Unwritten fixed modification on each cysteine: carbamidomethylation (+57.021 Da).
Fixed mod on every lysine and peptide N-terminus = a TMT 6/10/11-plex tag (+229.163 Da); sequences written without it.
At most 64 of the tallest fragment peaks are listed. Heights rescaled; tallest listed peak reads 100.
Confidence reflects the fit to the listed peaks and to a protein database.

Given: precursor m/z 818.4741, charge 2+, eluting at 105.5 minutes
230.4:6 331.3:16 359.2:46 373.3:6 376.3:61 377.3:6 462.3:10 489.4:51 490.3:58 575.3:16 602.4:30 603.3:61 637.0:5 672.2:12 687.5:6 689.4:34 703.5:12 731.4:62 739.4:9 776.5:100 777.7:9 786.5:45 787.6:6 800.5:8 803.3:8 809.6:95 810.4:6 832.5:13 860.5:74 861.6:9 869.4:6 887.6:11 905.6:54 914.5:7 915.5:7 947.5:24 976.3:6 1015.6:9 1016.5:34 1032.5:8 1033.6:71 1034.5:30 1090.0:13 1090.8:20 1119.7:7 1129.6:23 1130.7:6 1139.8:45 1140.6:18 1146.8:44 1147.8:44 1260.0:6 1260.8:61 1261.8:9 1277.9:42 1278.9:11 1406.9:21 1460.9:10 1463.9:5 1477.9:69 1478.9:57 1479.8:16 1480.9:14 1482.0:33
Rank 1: EMLQESSLLK
ID confidence: 99%
Modified residues: only the fixed ones; Theoretical neutral mass: 1634.9319 Da; Share of listed intensity explained: 67%; Bond coverage: 9 of 9; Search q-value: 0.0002; Source protein: Endoplasmin (PAPYR_2601, A0ABQ8UPP2); Measured neutral mass: 1634.934 Da
Annotation: 331.3 (a1), 359.2 (b1), 376.3 (y1), 377.3 (y1 iso1), 462.3 (a2), 489.4 (y2), 490.3 (b2), 575.3 (a3), 602.4 (y3), 603.3 (b3), 689.4 (y4), 703.5 (a4), 731.4 (b4), 776.5 (y5), 777.7 (y5 iso1), 809.6 (parent-H2O++), 832.5 (a5), 860.5 (b5), 861.6 (b5 iso1), 887.6 (y6-H2O), 905.6 (y6), 947.5 (b6), 1015.6 (y7-H2O), 1016.5 (b7-H2O), 1033.6 (y7), 1119.7 (a8), 1129.6 (b8-H2O), 1146.8 (y8), 1260.8 (b9), 1261.8 (b9 iso1), 1277.9 (y9), 1278.9 (y9 iso1)

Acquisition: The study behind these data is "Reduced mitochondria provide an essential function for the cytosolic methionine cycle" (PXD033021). Material from Paratrimastix pyriformis was analysed. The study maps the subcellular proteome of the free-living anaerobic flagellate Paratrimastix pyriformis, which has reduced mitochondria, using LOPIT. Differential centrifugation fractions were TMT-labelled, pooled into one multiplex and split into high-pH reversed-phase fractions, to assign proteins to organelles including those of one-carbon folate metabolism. Conditions of this sample: material: cells; tmt channels: differential centrifugation subcellular fractions (LOPIT). Cleavage enzyme: trypsin. Fragmentation by CID; spectra measured on Orbitrap Fusion. Fragment masses are of low resolution, good to about 0.5 m/z.